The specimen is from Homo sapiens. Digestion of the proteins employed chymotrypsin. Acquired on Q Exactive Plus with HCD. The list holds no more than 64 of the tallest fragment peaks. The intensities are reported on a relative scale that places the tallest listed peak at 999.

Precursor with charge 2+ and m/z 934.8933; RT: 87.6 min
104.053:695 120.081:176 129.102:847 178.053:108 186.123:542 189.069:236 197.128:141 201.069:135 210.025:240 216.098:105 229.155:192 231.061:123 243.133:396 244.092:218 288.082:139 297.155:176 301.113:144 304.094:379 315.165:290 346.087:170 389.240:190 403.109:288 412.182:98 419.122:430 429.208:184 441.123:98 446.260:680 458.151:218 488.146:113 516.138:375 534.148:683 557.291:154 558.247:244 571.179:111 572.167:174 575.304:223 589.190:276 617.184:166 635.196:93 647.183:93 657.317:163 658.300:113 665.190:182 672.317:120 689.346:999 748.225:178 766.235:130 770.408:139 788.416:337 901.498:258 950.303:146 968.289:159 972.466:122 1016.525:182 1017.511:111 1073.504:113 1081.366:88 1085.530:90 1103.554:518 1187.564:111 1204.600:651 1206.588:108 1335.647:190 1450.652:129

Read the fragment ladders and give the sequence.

Precursor neutral mass is 1867.772 Da (m/z 934.8933, charge state 2+).

y ladder (C-terminus first), start = water + proton (19.018):
y? 389.240: +370.222 = a stretch that the mass alone does not identify
y? 446.260: +57.020 = G
y? 575.304: +129.044 = E
y? 689.346: +114.042 = N
y? 788.416: +99.070 = V
y? 901.498: +113.082 = L/I
y? 1016.525: +115.027 = D
y? 1103.554: +87.029 = S
y? 1204.600: +101.046 = T
y? 1335.647: +131.047 = M
Last y ion to MH+: 533.13 = a stretch that the mass alone does not identify

We read the b series from the N-terminus, starting from a proton (1.007):
b2 189.069: +188.062 = a mass that would fit G + M, or S + T
b3 304.094: +115.025 = D
b4 419.122: +115.028 = D
b5 534.148: +115.026 = D
b6 665.190: +131.042 = M
b7 766.235: +101.045 = T
b9 968.289: +202.054 = a mass that would fit D + S
b10 1081.366: +113.077 = L/I

That gives (188.062 Da)DDDMTSDLVNEG(370.222 Da); these steps do not settle the rest. I and L are not distinguished.

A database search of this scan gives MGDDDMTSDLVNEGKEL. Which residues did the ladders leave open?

- MG: calculated 188.062, observed 188.062
- KEL: calculated 370.222, observed 370.222
Its calculated mass is 1867.782 Da, and the precursor gives 1867.772.

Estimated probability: 99%
Fragment ions: immonium M 104.053, int. GK 186.123, b2 189.069, int. NE-CO 216.098, int. DD 231.061, y2-H2O 243.133, int. NE 244.092, int. GDD 288.082, int. EGK-H2O 297.155, int. NEG 301.113, b3 304.094, int. EGK 315.165, int. DDD 346.087, y3 389.240, int. GDDD 403.109, b4 419.122, int. NEGK 429.208, y4 446.260, b5-H2O 516.138, b5 534.148, y5-H2O 557.291, y5 575.304, b6-H2O 647.183, b6 665.190, y6-NH3 672.317, y6 689.346, b7-H2O 748.225, b7 766.235, y7-H2O 770.408, y7 788.416, y8 901.498, b9 968.289, y9 1016.525, b10 1081.366, y10 1103.554, y11-NH3 1187.564, y11 1204.600, y12 1335.647, y13 1450.652